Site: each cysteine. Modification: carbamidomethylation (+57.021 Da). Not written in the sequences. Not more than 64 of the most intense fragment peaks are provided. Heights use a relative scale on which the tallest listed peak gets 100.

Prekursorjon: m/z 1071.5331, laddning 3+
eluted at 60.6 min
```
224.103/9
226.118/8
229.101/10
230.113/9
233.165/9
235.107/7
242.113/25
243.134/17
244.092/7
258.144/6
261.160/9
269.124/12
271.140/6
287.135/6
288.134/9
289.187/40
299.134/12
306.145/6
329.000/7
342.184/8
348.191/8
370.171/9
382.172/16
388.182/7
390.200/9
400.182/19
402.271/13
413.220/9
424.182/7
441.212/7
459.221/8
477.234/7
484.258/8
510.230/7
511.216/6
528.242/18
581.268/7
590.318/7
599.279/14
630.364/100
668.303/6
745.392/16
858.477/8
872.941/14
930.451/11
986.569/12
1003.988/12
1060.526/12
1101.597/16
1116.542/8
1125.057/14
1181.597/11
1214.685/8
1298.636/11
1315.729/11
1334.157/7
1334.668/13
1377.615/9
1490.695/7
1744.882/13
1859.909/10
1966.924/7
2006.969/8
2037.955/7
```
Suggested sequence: GTTGTQASFLELFDGDQETIDKIDPMIAAK
ID confidence: firm, 99%
Modifications: none; Formula: C140H222N34O50S; Share of listed intensity explained: 81%; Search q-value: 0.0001; Precursor neutral mass: 3211.577 Da; Order not fixed by the main ion series: G1-Q6, S8-F9, G15-E18, P25-M26, A28-K30
Fragment matches: 229.10: PM internal, 230.11: TQ internal, 233.17: FL-CO internal, 235.11: SF internal, 242.11: b3-H2O, 243.13: LE internal, 244.09: DQ internal, 261.16: FL internal, 269.12: GTQ-H2O internal, 287.14: GTQ internal, 288.13: ASF-H2O internal, 289.19: y3, 299.13: b4-H2O, 306.15: ASF internal, 342.18: PMI internal, 348.19: SFL internal, 388.18: TGTQ internal, 390.20: FLE internal, 400.18: b5-H2O, 402.27: y4, 413.22: PMIA internal, 477.23: SFLE internal, 484.26: PMIAA internal, 528.24: b6-H2O, 599.28: b7-H2O, 630.36: y6, 745.39: y7, 858.48: y8, 872.94: y16++, 930.45: y17++, 986.57: y9, 1003.99: y18++, 1060.53: y19++, 1101.60: y10, 1116.54: y20-NH3++, 1125.06: y20++, 1181.60: y21++, 1214.69: y11, 1298.64: y23++, 1315.73: y12, 1334.16: y24++, 1334.67: y24++ M+1, 1744.88: y16, 1859.91: y17, 2006.97: y18

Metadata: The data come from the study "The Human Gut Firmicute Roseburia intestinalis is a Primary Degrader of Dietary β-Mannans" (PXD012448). Derived from Roseburia intestinalis L1-82. The study asks how the gut Firmicute Roseburia intestinalis degrades dietary β-mannans. Cultures grown on YCFA with glucose or acetylated galactoglucomannan (AcGGM) as sole carbon source were compared by label-free proteomics of gel-fractionated proteins. The sample: strain: L1-82; genome: PRJNA30005; medium: YCFA with 0.5% glucose; time: mid-exponential phase. The enzyme used for digestion was trypsin. Instrument: Q Exactive, HCD.